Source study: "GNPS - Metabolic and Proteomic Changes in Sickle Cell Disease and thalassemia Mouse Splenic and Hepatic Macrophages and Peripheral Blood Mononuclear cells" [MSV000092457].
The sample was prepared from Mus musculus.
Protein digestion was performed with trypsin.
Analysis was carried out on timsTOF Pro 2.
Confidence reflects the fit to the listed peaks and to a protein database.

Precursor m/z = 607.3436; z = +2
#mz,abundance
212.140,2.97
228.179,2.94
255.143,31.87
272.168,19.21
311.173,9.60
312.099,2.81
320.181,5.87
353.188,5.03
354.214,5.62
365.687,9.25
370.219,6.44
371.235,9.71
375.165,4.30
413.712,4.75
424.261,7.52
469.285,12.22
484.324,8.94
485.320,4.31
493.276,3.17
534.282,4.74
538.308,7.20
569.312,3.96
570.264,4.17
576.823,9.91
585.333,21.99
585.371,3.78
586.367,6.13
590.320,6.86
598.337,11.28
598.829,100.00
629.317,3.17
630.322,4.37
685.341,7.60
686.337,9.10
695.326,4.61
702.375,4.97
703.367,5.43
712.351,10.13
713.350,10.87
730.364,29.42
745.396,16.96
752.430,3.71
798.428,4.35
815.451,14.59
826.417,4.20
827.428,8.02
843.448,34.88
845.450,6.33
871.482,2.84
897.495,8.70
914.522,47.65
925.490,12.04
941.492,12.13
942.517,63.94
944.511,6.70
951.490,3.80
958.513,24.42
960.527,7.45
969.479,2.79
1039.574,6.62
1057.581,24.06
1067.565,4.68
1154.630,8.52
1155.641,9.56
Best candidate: RVNVC[+57.0215]TLVPR, almost certain, 99%
Chemical formula: C51H92N18O14S; Calculated monoisotopic mass: 1212.6761 Da; Error: -2.9 ppm; Explained intensity: 71%; Backbone bonds with an ion: 9 of 9
Peak labels:
  228.179 a2
  255.143 y2-NH3
  272.168 y2
  353.188 b3-NH3
  354.214 y3-NH3
  365.687 b6^2
  370.219 b3
  371.235 y3
  413.712 b7-NH3^2
  469.285 b4
  484.324 y4
  585.371 y5
  598.337 prec-H2O^2
  598.829 prec-NH3^2
  629.317 b5
  702.375 a6
  712.351 b6-H2O
  730.364 b6
  745.396 y6
  815.451 a7
  826.417 b7-NH3
  843.448 b7
  914.522 a8
  925.490 b8-NH3
  941.492 y8-NH3
  942.517 b8
  958.513 y8
  1039.574 b9
  1057.581 y9